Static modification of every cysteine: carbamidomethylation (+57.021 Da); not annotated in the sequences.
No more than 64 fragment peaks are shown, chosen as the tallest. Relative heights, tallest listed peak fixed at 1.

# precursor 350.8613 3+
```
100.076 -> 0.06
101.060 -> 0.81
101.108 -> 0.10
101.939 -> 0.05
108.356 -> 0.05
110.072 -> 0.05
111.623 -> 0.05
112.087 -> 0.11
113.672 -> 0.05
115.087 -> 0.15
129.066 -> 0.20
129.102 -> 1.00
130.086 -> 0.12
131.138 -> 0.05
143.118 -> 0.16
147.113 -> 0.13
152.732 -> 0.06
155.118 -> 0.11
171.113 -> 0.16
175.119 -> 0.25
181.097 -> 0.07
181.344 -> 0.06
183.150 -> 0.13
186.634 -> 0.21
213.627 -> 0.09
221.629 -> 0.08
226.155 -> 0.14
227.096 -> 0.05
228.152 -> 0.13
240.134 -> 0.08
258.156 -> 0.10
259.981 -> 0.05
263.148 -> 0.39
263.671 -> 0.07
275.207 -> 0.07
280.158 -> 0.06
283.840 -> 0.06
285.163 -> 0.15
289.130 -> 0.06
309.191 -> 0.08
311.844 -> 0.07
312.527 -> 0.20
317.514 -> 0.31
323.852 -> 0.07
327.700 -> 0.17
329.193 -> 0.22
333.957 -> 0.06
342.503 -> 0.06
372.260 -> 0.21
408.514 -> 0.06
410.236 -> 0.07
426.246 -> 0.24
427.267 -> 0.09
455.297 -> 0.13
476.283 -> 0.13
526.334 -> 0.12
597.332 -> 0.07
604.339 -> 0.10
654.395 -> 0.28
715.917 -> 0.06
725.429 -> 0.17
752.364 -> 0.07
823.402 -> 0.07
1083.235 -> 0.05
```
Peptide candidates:
1. KVAGAAT(ph)PKK (99%)
Elemental formula: C43H80N13O15P
Calculated monoisotopic mass: 1049.5634 Da
Taxon: Homo sapiens
Peak assignments:
| m/z | ion |
|---|---|
| 101.108 | a(1) |
| 129.102 | y(1)-H2O |
| 130.086 | y(1)-NH3 |
| 147.113 | y(1) |
| 186.634 | y(3)++ |
| 228.152 | y(4)-H3PO4++ |
| 263.671 | y(5)-H3PO4++ |
| 275.207 | y(2) |
| 327.700 | y(7)-H3PO4++ |
| 372.260 | y(3) |
| 410.236 | b(5)-NH3 |
| 427.267 | b(5) |
| 455.297 | y(4)-H3PO4 |
| 526.334 | y(5)-H3PO4 |
| 654.395 | y(7)-H3PO4 |
| 725.429 | y(8)-H3PO4 |
| 752.364 | y(7) |
| 823.402 | y(8) |

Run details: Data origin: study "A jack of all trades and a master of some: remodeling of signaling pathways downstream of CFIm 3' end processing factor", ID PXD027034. Material from Homo sapiens was analysed. Sample conditions: material: cultured cells (cell line). Spectra from Q Exactive HF.